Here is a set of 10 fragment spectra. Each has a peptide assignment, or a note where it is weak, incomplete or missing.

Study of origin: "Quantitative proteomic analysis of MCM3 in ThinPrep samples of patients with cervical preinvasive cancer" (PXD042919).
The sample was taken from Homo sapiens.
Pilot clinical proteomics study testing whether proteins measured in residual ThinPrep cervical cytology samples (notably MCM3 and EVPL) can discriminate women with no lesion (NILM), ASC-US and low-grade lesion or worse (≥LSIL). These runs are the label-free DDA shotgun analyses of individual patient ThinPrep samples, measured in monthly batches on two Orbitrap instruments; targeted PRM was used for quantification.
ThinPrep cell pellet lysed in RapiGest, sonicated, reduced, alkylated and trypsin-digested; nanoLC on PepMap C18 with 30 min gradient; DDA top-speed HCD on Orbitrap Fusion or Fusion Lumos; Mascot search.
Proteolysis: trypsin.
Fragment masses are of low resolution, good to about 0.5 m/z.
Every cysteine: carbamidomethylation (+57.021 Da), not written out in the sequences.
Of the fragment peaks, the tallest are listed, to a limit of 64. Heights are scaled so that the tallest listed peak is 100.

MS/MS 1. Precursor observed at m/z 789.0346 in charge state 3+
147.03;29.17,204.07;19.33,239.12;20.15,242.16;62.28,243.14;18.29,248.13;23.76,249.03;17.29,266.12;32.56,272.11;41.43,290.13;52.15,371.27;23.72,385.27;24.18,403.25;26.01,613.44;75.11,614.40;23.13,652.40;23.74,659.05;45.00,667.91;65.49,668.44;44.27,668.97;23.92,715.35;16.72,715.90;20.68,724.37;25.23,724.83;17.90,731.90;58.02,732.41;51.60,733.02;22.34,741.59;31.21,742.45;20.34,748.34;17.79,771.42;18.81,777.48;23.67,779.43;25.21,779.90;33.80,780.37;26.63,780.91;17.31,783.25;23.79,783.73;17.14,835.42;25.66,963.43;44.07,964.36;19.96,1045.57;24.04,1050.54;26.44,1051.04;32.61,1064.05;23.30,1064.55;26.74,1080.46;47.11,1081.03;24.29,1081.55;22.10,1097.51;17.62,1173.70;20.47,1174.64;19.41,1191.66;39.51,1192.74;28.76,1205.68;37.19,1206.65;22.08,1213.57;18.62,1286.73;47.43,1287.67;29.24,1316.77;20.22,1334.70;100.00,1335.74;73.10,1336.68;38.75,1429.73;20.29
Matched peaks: none
Peptide call: none found

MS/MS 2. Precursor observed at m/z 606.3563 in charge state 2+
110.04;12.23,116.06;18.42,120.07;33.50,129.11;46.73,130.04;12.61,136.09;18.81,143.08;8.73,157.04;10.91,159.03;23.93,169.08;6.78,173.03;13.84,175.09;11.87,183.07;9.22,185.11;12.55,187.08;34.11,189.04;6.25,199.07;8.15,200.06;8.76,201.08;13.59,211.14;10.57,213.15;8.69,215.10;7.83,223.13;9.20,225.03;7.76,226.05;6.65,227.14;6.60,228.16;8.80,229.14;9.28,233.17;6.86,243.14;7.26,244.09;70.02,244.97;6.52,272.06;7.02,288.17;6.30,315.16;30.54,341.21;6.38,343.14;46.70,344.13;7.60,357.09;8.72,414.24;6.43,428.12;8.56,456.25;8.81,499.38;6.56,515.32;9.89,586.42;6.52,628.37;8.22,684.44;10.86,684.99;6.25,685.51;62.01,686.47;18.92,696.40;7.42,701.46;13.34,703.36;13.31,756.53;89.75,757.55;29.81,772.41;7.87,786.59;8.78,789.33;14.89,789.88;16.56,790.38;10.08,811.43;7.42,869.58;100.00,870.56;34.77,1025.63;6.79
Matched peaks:
- 869.58: y8
- 756.53: y7
- 244.09: b3
- 685.51: y6
- 343.14: b4
- 870.56: y8 13C
- 187.08: b2
- 315.16: a4
- 757.55: y7 13C
- 159.03: a2
- 686.47: y6 13C
- 515.32: y4
- 456.25: b5
- 628.37: y5
- 811.43: b9
- 1025.63: y10
- 169.08: b2-H2O
- 499.38: a6
- 189.04: y1
Peptide call: DAGVIAGLNVLR(me) (about even)

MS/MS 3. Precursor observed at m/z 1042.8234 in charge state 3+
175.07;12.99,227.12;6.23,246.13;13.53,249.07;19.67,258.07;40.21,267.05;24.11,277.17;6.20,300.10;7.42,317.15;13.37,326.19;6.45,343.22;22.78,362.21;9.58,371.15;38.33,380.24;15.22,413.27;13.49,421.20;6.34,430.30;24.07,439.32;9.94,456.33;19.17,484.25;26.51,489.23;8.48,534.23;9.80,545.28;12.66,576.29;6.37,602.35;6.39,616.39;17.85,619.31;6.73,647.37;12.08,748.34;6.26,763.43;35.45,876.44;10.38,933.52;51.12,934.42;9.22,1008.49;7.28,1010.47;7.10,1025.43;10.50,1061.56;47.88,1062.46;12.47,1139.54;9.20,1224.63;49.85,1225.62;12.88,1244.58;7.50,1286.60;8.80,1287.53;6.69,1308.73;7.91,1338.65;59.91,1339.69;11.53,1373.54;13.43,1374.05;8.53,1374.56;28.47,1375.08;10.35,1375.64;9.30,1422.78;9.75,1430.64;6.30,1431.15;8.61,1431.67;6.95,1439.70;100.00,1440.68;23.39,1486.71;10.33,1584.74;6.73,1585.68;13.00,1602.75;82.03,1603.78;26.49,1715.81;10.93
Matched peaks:
- 1374.56: y23++
- 267.05: b2
- 249.07: b2-H2O
- 380.24: b3
- 246.13: y2
- 1373.54: y11
- 175.07: y1
- 1486.71: y12
- 362.21: b3-H2O
- 1139.54: y9
- 1286.60: y10
- 1431.15: y24++
- 1308.73: y22++
- 1010.47: y8
- 1287.53: y10 13C
Peptide call: EHIMEDLDTNADKQLSFEEFIMLMAR (highly likely)

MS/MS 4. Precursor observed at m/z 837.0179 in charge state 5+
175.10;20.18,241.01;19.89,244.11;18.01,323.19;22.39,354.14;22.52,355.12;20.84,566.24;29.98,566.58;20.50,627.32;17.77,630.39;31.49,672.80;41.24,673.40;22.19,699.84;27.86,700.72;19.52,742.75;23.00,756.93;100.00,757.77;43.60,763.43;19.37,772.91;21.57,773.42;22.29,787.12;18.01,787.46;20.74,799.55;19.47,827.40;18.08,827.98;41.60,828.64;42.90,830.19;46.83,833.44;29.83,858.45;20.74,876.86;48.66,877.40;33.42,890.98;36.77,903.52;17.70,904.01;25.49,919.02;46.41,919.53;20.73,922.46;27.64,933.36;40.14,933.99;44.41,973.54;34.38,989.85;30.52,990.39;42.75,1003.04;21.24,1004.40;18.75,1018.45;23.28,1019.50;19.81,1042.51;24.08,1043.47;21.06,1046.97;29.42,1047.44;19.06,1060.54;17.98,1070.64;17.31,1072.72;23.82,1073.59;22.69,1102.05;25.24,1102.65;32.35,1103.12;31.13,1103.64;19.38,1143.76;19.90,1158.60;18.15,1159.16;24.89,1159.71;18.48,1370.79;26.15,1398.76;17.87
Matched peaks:
- 756.93: b13++
- 876.86: b15++
- 830.19: b7 or y14++
- 990.39: b8
- 672.80: b11++
- 933.36: b16++
- 890.98: y24+++
- 989.85: b17++
- 1046.97: b19++
- 699.84: y12++
- 1370.79: y25++
- 1102.05: y20++
- 1018.45: b18++
- 772.91: y21+++
- 858.45: y23+++
- 175.10: y1
- 1158.60: y21++
- 244.11: y2-H2O
- 1398.76: y12
- 903.52: y15++
Peptide call: SCDKTHTCPPCPAPE(me)LLGGPSVFLFPPKPKDTLM(ox)ISR (less likely)

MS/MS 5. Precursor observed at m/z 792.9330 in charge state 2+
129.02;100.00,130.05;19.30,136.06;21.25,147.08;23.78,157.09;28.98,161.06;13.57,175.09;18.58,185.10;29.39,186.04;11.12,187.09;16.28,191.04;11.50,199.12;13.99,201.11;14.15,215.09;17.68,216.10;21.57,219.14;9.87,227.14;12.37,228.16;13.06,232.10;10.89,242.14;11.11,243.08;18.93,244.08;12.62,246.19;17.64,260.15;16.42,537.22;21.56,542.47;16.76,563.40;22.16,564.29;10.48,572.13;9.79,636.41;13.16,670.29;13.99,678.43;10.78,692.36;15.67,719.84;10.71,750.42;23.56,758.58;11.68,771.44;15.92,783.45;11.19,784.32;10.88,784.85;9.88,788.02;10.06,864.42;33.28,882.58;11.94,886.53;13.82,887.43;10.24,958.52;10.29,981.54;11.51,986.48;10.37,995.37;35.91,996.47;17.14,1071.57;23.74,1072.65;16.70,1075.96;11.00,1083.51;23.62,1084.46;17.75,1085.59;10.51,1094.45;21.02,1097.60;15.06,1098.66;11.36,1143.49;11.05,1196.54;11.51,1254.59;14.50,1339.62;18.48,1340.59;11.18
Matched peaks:
- 185.10: b2
- 157.09: a2 or y1-H2O
- 1071.57: y9
- 175.09: y1
- 1072.65: y9 13C
- 771.44: y6
- 886.53: y7
- 636.41: y11++
Peptide call: ALEEANADLE(me)VKIR (less likely) / ALEEANADLEVK(me)IR (less likely)
These differ only in where the modification sits.

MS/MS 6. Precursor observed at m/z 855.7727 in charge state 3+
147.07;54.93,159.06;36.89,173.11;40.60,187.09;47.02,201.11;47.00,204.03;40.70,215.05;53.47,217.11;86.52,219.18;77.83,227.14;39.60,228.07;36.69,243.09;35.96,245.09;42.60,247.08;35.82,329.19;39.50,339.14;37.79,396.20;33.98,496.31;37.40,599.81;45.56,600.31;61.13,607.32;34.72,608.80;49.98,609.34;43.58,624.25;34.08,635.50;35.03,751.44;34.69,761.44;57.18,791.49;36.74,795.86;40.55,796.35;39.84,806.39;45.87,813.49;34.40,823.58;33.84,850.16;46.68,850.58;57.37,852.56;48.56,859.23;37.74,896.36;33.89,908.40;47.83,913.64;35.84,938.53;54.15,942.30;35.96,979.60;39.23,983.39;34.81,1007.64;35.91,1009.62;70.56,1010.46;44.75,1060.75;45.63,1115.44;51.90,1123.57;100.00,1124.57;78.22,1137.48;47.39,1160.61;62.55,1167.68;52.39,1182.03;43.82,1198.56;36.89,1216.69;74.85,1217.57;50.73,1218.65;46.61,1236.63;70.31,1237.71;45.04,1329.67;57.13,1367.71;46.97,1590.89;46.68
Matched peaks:
- 1123.57: y9
- 1124.57: y9 13C
- 219.18: b2
- 1216.69: b10
- 1009.62: y8
- 1236.63: y10
- 1160.61: b19++
- 761.44: y6
- 1329.67: b11
- 147.07: y1
- 1115.44: b9
- 1217.57: b10 13C
- 608.80: b10++
- 908.40: y7
- 850.16: precursor-H2O+++
- 1237.71: y10 13C
- 1010.46: y8 13C
- 859.23: b7
- 496.31: y4
- 624.25: y5
Peptide call: MSQLERNIE(me)TIINTFHQYSVK (about even) / MSQLE(me)RNIETIINTFHQYSVK (less likely) / MSQLER(me)NIETIINTFHQYSVK (less likely)
These differ only in where the modification sits.

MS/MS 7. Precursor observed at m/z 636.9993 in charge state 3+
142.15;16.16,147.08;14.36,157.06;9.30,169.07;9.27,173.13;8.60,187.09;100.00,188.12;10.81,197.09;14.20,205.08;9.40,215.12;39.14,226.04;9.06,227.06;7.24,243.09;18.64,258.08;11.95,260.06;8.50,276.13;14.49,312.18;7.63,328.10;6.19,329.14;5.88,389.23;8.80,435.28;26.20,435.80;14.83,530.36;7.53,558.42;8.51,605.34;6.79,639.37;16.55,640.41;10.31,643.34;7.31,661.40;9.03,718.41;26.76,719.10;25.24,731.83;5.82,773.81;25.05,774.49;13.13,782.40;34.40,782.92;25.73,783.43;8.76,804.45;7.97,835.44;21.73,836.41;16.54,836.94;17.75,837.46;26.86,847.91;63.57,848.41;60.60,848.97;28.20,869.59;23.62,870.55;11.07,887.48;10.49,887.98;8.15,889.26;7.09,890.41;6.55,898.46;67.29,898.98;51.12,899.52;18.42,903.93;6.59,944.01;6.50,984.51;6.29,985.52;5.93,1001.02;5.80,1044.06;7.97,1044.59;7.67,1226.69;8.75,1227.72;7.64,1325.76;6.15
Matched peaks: none
Peptide call: unassigned

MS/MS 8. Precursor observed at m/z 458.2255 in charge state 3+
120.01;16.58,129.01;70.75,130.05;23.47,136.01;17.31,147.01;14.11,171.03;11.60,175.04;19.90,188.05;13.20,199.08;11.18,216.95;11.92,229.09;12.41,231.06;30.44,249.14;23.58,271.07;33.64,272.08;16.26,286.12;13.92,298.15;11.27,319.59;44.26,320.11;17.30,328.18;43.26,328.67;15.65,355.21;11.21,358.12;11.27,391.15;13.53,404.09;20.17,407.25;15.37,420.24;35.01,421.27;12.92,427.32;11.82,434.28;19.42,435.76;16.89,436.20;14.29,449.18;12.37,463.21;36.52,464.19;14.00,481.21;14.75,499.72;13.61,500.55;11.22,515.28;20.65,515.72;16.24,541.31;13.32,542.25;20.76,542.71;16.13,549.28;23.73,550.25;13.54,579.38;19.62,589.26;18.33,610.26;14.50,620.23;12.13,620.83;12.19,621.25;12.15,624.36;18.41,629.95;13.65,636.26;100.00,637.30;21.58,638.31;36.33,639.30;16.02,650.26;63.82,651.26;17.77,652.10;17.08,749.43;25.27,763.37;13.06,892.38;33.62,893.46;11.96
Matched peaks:
- 636.26: y5
- 463.21: b4-H2O
- 420.24: y3
- 892.38: y7
- 749.43: y6
- 549.28: y4
- 637.30: y5 13C
- 515.28: y8++
- 175.04: y1
- 579.38: y9++
- 624.36: b5
- 542.71: b9++
- 481.21: b4
- 464.19: b4-H2O 13C
- 629.95: y10++
- 421.27: y3 13C
- 893.46: y7 13C
- 199.08: b2-NH3
Peptide call: NTKHE(me)ISEMNR (more likely than not) / NTKHEISE(me)MNR (less likely)
These differ only in where the modification sits.

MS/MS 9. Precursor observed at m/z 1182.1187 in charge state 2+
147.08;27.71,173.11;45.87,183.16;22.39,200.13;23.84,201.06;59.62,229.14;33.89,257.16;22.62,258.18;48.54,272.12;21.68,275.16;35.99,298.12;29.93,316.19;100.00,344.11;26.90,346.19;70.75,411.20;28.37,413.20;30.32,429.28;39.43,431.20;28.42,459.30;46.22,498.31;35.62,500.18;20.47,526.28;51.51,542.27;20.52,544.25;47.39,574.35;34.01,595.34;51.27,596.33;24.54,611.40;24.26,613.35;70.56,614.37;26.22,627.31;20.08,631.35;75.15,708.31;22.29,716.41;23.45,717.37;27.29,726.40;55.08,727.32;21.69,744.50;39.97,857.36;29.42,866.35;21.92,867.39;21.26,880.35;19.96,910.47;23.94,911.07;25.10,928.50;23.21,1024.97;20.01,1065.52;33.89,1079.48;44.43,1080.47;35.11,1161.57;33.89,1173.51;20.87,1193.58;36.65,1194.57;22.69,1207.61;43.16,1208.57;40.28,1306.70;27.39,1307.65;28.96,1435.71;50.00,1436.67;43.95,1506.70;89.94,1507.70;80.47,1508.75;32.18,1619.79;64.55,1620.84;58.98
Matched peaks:
- 316.19: b3
- 1506.70: y13
- 1507.70: y13 13C
- 631.35: b6
- 346.19: y3
- 613.35: b6-H2O
- 1619.79: y14
- 201.06: b2
- 1620.84: y14 13C
- 726.40: b7-H2O
- 526.28: b5-H2O
- 1435.71: y12
- 258.18: y2-NH3
- 544.25: b5
- 459.30: y4
- 173.11: a2
- 1079.48: y9
- 1436.67: y12 13C
- 1207.61: y10
- 1208.57: y10 13C
- 744.50: b7
- 429.28: b4
- 275.16: y2
- 1080.47: y9 13C
- 574.35: y5
- 298.12: b3-H2O
- 857.36: b8
- 411.20: b4-H2O
- 147.08: y1
- 1306.70: y11
- 717.37: y6
- 614.37: b6-H2O 13C
- 910.47: b9-H2O
- 716.41: a7
- 928.50: b9
- 257.16: y2-H2O
- 183.16: b2-H2O
- 727.32: b7-H2O 13C
- 880.35: y7
Peptide call: SLDLDSIIAEVKAQYE(me)DIAQK (highly likely)

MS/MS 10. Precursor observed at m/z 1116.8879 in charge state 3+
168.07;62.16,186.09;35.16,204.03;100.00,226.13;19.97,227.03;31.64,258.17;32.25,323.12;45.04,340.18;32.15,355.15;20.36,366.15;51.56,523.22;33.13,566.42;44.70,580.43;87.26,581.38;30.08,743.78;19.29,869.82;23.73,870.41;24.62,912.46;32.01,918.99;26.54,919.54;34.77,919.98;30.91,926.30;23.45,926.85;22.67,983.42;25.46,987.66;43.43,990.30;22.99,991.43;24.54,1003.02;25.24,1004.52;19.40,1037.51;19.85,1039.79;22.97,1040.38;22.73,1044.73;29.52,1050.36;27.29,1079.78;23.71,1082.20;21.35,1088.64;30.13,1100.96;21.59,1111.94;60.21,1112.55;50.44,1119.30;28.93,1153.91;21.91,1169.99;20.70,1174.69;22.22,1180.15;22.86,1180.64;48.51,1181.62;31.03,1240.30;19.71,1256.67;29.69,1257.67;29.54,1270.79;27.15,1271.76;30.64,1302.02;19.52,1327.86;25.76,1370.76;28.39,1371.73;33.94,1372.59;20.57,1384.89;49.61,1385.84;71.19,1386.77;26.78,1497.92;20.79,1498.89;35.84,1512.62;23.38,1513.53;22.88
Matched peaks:
- 580.43: y5
- 1384.89: y13
- 1180.64: y22++
- 987.66: y8
- 919.98: y25+++
- 1088.64: b20++
- 581.38: y5 13C
- 1270.79: y11
- 918.99: y17++
- 1327.86: y12
- 983.42: b17++
- 869.82: b15++
- 1079.78: b20-H2O++
- 926.30: b16++
- 1512.62: b13
- 990.30: b8
- 1513.53: b13 13C
- 1040.38: b19++
- 1497.92: y14
- 226.13: y2-H2O
Peptide call: SCDKTHTCPPCPAPELLGGPSVFLFPPK(me)PK (less likely)